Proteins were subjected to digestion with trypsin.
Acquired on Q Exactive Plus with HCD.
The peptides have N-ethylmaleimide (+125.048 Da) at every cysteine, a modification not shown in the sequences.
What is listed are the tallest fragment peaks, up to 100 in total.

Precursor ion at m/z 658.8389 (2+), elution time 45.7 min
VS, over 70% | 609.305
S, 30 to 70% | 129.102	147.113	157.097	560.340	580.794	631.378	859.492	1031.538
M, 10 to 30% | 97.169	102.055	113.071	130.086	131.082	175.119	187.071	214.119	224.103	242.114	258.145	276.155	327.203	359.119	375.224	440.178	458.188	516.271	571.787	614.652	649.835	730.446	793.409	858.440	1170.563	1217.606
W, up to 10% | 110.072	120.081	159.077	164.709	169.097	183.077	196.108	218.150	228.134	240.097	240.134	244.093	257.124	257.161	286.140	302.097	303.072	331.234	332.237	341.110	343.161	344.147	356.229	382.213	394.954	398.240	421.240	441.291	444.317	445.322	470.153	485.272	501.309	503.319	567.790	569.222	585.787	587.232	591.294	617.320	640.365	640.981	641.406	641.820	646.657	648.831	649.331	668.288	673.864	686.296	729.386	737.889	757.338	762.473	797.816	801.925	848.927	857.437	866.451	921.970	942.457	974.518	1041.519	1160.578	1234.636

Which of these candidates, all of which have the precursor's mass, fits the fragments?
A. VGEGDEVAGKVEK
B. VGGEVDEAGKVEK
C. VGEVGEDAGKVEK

A, peptide VGEGDEVAGKVEK. Count the b and y ions that match: 26 for A, 20 for B and 20 for C.

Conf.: near certain
Peak annotations: 147.113 y1; 276.155 y2; 375.224 y3; 503.319 y4; 560.340 y5; 631.378 y6; 730.446 y7; 859.492 y8; 974.518 y9; 1031.538 y10; 516.271 y10 2+; 1160.578 y11; 580.794 y11 2+; 1217.606 y12; 609.305 y12 2+; 157.097 b2; 286.140 b3; 343.161 b4; 458.188 b5; 587.232 b6; 686.296 b7; 757.338 b8; 942.457 b10; 1041.519 b11; 1170.563 b12; 585.787 b12 2+; 130.086 y1-NH3; 421.240 y8-H2O 2+; 571.787 y11-H2O 2+; 440.178 b5-H2O; 569.222 b6-H2O; 668.288 b7-H2O; 129.102 a2; 258.145 a3; 649.835 precursor-H2O 2+; 159.077 int. GE-CO; 187.071 int. GE; 228.134 int. VAG; 244.093 int. GEG; 257.161 int. AGK; 302.097 int. EGD; 344.147 int. DEV; 356.229 int. VAGK; 359.119 int. GEGD; 102.055 immonium E